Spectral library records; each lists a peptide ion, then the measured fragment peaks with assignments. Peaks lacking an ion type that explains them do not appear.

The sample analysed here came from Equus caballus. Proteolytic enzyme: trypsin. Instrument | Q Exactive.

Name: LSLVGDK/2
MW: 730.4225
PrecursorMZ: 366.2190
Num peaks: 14
130.09 78 y1-NH3
147.11 100 y1
173.13 49 a2
185.17 14 LV-CO internal
201.12 42 b2
213.16 7 LV internal
244.13 13 y2-H2O
245.11 7 y2-NH3
262.14 66 y2
272.12 9 VGD internal
319.16 76 y3
418.23 47 y4
531.32 21 y5
618.35 40 y6
Match probability: 99%